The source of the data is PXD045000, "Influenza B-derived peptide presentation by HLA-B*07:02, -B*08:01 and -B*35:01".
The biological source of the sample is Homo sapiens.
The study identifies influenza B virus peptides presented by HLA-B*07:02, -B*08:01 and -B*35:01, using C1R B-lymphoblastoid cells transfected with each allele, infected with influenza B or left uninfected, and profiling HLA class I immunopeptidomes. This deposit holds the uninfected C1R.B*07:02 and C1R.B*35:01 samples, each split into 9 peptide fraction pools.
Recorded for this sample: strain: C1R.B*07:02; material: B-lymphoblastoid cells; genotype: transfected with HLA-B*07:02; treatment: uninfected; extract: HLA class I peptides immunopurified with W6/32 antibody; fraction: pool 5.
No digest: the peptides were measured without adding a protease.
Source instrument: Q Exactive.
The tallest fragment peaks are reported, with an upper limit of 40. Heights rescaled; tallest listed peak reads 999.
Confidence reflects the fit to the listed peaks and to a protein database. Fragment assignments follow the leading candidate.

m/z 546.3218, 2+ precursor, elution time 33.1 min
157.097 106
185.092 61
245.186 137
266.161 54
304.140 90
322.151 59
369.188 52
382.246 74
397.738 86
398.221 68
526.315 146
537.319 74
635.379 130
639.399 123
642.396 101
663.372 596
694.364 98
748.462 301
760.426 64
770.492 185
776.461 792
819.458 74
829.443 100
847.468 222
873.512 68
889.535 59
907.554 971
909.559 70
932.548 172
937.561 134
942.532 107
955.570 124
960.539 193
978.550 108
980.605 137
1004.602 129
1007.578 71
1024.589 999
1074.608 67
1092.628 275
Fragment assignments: {"y2 +LL": 245.186, "y3 +H": 382.246, "y5 +FL": 642.396, "y6 +K": 770.492, "y7 +H": 907.554, "y8 +P": 1004.602, "b2 +SP": 185.092, "b3 +H": 322.151, "b8": 960.539, "b3-H2O": 304.140, "b7-H2O": 829.443, "b8-H2O": 942.532, "a2": 157.097, "a8": 932.548, "parent-H2O²⁺": 537.319, "internal FLH": 398.221, "internal HKFL": 526.315, "internal PHKFLH": 760.426}
Likeliest peptide: SPHKFLHLL
Posterior probability: 99%
Elemental formula: C53H82N14O11
Error: +0.3 ppm
Explained intensity: 38%
Cleavages seen: 7 of 8
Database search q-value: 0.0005
From protein: Protoheme IX farnesyltransferase, mitochondrial (COX10, Q12887)
Precursor neutral mass: 1090.629 Da
Residues the ladder does not order: F5-L6